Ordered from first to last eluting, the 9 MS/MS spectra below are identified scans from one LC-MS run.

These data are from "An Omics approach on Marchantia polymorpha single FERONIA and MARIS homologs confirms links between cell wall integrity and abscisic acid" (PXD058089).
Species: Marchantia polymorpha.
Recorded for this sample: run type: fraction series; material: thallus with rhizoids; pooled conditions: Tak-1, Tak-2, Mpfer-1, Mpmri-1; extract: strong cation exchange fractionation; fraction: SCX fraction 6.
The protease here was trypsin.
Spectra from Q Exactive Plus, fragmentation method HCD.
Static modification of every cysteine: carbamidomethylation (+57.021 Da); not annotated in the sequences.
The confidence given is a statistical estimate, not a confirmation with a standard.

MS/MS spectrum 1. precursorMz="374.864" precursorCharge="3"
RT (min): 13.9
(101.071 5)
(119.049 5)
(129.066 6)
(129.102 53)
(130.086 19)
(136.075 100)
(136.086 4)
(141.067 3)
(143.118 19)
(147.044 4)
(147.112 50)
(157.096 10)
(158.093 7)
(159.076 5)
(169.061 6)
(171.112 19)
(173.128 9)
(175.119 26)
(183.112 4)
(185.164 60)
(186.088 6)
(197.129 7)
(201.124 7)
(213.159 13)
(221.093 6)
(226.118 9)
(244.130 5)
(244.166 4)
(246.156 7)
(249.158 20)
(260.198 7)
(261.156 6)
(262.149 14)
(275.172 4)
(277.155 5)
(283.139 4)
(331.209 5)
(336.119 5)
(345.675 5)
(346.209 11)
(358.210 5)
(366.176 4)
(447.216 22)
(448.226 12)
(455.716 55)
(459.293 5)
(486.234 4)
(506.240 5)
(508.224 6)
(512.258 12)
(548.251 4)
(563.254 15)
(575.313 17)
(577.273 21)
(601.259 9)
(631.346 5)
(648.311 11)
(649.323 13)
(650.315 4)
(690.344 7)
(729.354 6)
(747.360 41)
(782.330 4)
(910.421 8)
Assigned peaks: y1 147.112, y4 447.216, y5 575.313, y6 690.344, y6^2 345.675, y7 747.360, y8 910.421, y8^2 455.716, y9^2 512.258, b2 213.159, y1-18 129.102, y1-17 130.086, y2-18 244.130, y7-18 729.354, b3-18 358.210, a2 185.164, internal-GQ-28 158.093, internal-GQ 186.088, internal-YG 221.093, internal-LY-28 249.158, internal-LY 277.155, internal-YGD 336.119, immonium Q 101.071, immonium Y 136.075
Candidate peptides:
1. VLYGDKGQDK [very strong]
Chemical formula: C49H79N13O17
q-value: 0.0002

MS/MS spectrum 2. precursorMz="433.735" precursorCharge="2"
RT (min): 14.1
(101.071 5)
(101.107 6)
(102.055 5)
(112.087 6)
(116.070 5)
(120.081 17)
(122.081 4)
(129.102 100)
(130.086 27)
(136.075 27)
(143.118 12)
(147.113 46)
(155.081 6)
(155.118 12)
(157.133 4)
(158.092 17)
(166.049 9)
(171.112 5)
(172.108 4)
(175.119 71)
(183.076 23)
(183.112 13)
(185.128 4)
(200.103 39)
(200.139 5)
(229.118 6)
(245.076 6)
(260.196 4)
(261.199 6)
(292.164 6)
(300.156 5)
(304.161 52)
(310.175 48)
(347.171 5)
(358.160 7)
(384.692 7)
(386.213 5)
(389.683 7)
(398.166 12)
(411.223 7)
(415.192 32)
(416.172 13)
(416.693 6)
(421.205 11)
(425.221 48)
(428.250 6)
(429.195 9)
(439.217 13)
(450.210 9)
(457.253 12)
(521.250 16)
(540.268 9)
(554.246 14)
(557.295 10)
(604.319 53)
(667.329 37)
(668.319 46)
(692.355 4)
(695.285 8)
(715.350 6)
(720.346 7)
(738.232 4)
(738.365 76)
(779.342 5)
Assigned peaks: y1 147.113, y2 310.175, y3 439.217, y4 554.246, y5 667.329, y6 738.365, b2 200.139, b4 428.250, b5 557.295, y1-18 129.102, y1-17 130.086, y2-18 292.164, y3-18 421.205, b2-17 183.112, b4-17 411.223, b5-17 540.268, a1 101.107, prec-17^2 425.221, internal-ALD 300.156, internal-LDE 358.160, internal-ALDE 429.195, immonium E 102.055, immonium Y 136.075
Candidate peptides:
1. KALDEYK [very strong]
Chemical formula: C39H63N9O13
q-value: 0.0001

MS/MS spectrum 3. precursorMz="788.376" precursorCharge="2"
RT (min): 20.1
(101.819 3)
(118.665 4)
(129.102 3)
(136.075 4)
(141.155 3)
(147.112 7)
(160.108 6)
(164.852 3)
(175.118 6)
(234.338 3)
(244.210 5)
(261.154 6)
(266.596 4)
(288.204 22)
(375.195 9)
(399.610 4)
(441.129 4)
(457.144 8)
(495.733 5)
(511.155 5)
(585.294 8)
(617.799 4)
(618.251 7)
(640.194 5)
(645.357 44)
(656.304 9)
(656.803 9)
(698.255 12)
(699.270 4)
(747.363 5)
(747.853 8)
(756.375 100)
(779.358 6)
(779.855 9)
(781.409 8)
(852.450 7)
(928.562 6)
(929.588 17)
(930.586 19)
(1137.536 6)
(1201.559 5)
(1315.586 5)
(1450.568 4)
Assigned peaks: y1 147.112, y3 261.154, y4 375.195, b5 585.294, b7 781.409, b8 852.450, b12 1315.586, y1-18 129.102, prec-64^2 756.375, prec-18^2 779.358, prec-17^2 779.855
Candidate peptides:
1. IGREEPVASM[+15.9949]DNGGK [strong]
Chemical formula: C63H106N20O25S
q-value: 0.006

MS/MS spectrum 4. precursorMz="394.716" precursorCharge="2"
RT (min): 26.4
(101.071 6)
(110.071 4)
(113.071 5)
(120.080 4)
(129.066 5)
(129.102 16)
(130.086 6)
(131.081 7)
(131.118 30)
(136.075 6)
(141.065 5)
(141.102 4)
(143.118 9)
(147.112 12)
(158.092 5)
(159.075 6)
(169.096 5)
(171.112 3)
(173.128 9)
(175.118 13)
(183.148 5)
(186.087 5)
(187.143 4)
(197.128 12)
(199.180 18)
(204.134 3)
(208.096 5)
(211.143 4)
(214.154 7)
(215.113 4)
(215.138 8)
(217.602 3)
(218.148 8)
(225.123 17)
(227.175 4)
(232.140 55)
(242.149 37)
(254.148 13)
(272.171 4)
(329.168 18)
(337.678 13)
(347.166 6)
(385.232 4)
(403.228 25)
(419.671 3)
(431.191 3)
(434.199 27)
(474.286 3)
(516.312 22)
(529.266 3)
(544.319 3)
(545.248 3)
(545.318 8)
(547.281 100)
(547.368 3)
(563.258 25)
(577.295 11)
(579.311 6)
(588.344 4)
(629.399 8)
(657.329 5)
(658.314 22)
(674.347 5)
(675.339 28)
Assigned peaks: y1 175.118, y2 232.140, y3 347.166, y4 434.199, y4^2 217.602, y5 547.281, y6 675.339, b2 242.149, y1-17 158.092, y2-17 215.113, y5-18 529.266, y6-18 657.329, y6-17 658.314, y6-18^2 329.168, b2-17 225.123, a2 214.154, immonium Q 101.071
Candidate peptides:
1. IQLSDGR [very strong]
Chemical formula: C32H57N11O12
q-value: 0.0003

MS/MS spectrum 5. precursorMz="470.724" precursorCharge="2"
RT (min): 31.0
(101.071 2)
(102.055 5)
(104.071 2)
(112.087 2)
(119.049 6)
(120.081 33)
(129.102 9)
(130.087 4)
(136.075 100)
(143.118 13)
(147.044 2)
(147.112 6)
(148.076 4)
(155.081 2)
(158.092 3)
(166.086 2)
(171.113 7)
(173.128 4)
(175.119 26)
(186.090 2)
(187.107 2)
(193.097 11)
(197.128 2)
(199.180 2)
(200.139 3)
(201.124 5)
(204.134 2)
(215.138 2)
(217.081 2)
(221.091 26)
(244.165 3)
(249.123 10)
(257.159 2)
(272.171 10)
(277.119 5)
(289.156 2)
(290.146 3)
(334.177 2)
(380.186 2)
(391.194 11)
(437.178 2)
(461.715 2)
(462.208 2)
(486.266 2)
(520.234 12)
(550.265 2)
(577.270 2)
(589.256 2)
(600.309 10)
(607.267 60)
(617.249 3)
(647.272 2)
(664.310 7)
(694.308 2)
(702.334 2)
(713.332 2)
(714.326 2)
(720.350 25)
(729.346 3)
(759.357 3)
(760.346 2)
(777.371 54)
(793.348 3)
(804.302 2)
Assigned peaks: y1 175.119, y2 290.146, y3 391.194, y4 520.234, y5 607.267, y6 720.350, y7 777.371, b2 221.091, b3 334.177, y1-17 158.092, y5-18 589.256, y6-18 702.334, y7-18 759.357, y7-17 760.346, y7-18^2 380.186, a2 193.097, prec-18^2 461.715, prec-17^2 462.208, internal-GL-28 143.118, internal-GL 171.113, internal-LS-28 173.128, internal-LS 201.124, internal-SE 217.081, immonium E 102.055, immonium R-17 112.087, immonium Y 136.075
Candidate peptides:
1. YGLSETDR [very strong]
Chemical formula: C39H61N11O16
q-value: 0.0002

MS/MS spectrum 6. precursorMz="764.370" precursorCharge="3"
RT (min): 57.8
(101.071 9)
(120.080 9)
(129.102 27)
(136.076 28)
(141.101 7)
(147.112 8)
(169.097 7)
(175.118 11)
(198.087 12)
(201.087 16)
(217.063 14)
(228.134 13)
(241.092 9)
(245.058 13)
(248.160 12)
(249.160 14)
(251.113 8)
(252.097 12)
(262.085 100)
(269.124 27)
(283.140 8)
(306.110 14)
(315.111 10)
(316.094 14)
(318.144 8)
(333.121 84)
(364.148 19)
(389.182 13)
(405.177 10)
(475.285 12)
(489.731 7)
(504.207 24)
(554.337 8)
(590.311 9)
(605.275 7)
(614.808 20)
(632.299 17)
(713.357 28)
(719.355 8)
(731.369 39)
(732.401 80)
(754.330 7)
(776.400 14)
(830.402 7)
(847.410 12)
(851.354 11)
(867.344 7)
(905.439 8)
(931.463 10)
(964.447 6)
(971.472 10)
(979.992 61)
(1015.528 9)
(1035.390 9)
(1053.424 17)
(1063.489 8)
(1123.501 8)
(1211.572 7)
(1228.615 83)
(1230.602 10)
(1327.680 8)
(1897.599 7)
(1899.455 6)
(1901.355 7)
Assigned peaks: y1 147.112, y2 248.160, y4 475.285, y5 590.311, y6 719.355, y7 847.410, y11 1228.615, y11^2 614.808, y12 1327.680, y17^2 931.463, y18^2 979.992, b2 262.085, b3 333.121, b10 1063.489, y1-18 129.102, y11-17 1211.572, y18-17^2 971.472, b2-64 198.087, b2-17 245.058, b3-64 269.124, b3-18 315.111, b3-17 316.094, internal-AP-28 141.101, internal-AP 169.097, internal-VQ 228.134, internal-NAP 283.140, internal-PGY 318.144, internal-APGY 389.182, internal-PGYAD 504.207, internal-PGYADK 632.299, immonium Q 101.071, immonium Y 136.076
Candidate peptides:
1. M[+15.9949]NAPGYADKVPANVQEDNLTK [very strong]
Chemical formula: C97H155N27O35S
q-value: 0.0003

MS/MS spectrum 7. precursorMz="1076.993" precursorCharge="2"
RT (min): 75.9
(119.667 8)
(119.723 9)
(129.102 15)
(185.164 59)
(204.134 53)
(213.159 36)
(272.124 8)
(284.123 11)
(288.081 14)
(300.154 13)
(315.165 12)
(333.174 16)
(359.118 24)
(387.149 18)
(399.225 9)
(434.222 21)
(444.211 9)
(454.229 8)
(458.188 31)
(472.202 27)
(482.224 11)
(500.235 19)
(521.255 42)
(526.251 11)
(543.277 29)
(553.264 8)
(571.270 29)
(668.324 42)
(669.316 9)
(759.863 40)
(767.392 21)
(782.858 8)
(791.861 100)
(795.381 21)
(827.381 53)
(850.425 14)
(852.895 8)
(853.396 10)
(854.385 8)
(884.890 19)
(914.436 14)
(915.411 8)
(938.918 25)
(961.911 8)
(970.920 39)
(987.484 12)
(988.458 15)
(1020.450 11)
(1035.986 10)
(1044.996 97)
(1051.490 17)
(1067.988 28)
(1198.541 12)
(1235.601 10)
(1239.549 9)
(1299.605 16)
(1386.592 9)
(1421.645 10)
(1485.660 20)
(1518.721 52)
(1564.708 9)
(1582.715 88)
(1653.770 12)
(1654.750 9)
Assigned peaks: y2 204.134, y3 333.174, y4 434.222, y5 521.255, y7 767.392, y8 914.436, y9 1051.490, y10 1198.541, y11 1299.605, y14 1582.715, y14^2 791.861, y15 1653.770, y15^2 827.381, y16^2 884.890, y18^2 970.920, y19^2 1020.450, b2 213.159, b5 500.235, b6 571.270, b7 668.324, b9 854.385, b12 1239.549, b13 1386.592, b14 1485.660, y1-18 129.102, y3-18 315.165, y8-64 850.425, y9-64 987.484, y11-64 1235.601, y14-64 1518.721, y14-18 1564.708, y14-64^2 759.863, y14-18^2 782.858, y15-64^2 795.381, y16-64^2 852.895, y18-64^2 938.918, y18-18^2 961.911, y19-64^2 988.458, b5-18 482.224, b6-18 553.264, a2 185.164, a6 543.277, prec-64^2 1044.996, prec-18^2 1067.988, internal-VGD 272.124, internal-DAP 284.123, internal-GDD 288.081, internal-GDDA 359.118, internal-VGDD 387.149, y16-64^2 M+1 853.396
Candidate peptides:
1. IVGDDAPGETFHM[+15.9949]VFSTEGK [very strong]
Chemical formula: C94H141N23O33S
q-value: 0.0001

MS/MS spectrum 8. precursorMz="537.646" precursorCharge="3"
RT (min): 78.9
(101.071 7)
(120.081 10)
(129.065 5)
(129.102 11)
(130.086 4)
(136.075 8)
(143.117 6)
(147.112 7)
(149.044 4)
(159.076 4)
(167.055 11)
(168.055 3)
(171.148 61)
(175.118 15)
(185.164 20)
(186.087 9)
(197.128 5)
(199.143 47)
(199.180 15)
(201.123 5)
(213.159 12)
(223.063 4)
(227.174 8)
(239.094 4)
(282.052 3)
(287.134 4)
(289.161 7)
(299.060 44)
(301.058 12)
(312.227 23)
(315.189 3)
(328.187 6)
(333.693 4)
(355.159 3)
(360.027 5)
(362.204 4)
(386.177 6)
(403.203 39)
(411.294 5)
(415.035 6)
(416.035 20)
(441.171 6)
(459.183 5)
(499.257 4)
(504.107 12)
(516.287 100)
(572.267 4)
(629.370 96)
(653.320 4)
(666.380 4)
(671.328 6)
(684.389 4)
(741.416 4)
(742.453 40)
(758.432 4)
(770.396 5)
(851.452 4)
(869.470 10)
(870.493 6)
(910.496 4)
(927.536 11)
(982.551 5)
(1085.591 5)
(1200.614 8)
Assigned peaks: y1 175.118, y2 289.161, y3 403.203, y4 516.287, y5 629.370, y5^2 315.189, y6 742.453, y8 927.536, b2 199.143, b3 312.227, b4 411.294, b7 684.389, b8 741.416, b9 869.470, b10 982.551, y3-17 386.177, y4-17 499.257, b7-18 666.380, b9-18 851.452, a2 171.148, internal-GT 159.076, internal-VL-28 185.164, internal-GQ 186.087, internal-II-28 199.180, internal-VL 213.159, internal-II 227.174, internal-TGQ 287.134, internal-LVD 328.187, immonium Q 101.071
Candidate peptides:
1. VVLVDGTGQIIINNR [very strong]
Chemical formula: C70H123N21O22
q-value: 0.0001

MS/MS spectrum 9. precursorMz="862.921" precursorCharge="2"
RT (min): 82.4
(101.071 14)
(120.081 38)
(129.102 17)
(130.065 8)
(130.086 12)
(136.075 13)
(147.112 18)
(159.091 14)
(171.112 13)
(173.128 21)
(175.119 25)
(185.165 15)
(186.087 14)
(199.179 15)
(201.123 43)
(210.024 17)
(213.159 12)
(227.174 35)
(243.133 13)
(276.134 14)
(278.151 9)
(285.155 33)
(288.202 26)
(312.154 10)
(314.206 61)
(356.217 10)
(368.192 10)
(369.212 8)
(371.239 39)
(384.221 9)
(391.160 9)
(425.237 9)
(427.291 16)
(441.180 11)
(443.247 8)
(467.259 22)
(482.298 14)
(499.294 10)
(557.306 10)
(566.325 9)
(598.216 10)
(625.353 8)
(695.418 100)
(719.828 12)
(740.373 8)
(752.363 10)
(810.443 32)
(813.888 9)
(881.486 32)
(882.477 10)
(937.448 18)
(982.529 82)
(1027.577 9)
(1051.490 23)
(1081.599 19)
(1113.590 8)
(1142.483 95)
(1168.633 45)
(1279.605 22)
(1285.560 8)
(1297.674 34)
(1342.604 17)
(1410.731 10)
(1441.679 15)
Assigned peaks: y1 147.112, y2 278.151, y6 752.363, y8 937.448, y9 1051.490, y11 1279.605, b2 171.112, y1-18 129.102, y1-17 130.086, immonium Q 101.071, immonium F 120.081
Candidate peptides:
1. VAFQDLNGQTMELMK [strong]
Chemical formula: C74H121N19O24S2
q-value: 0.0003